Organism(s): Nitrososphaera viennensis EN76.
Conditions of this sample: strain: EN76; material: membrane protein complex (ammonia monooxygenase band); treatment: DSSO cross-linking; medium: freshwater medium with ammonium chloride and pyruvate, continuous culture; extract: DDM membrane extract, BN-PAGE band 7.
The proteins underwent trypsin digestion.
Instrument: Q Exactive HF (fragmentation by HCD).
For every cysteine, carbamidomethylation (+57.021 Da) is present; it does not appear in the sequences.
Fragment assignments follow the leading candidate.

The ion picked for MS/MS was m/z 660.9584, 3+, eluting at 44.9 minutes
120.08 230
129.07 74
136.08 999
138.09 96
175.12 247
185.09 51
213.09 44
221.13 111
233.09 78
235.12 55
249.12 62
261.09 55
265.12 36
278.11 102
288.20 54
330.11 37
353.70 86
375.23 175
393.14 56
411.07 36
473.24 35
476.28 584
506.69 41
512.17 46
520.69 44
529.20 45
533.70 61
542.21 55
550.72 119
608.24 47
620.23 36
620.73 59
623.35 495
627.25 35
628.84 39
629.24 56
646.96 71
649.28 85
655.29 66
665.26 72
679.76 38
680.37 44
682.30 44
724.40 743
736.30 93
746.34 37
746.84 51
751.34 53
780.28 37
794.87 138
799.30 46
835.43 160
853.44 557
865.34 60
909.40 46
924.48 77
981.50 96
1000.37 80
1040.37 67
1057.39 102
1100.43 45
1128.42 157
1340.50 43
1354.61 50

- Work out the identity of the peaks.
  - 175.12: y1
- 288.20: y2
- 375.23: y3
- 476.28: y4
- 623.35: y5
- 724.40: y6
- 853.44: y7
- 924.48: y8
- 981.50: y9
- 1354.61: y13
- 746.34: y14 2+
- 794.87: y15 2+
- 909.40: y17 2+
- 278.11: b2
- 393.14: b3
- 627.25: b5
- 799.30: b7
- 1000.37: b9
- 1057.39: b10
- 529.20: b10 2+
- 1128.42: b11
- 629.24: b12 2+
- 679.76: b13 2+
- 353.70: y6-H2O 2+
- 835.43: y7-H2O
- 261.09: b2-NH3
- 1040.37: b10-NH3
- 520.69: b10-NH3 2+
- 620.23: b12-H2O 2+
- 620.73: b12-NH3 2+
- 1340.50: b13-H2O
- 1100.43: a11
- 655.29: precursor-NH3 3+
- 129.07: int(GA)
- 185.09: int(DP-CO)
- 213.09: int(DP)
- 221.13: int(TF-CO)
- 235.12: int(PH)
- 249.12: int(TF)
- 608.24: int(PHGDSN)
- 120.08: Imm-F
- 136.08: Imm-Y
- 746.84: y14 2+ M+1

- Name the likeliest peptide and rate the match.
  YNDPHGDSNGAETFTSIR
Posterior probability: 99%
Not ruled out: none

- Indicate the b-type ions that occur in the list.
  b2, b3, b5, b7, b9, b10, b11, b12 and b13.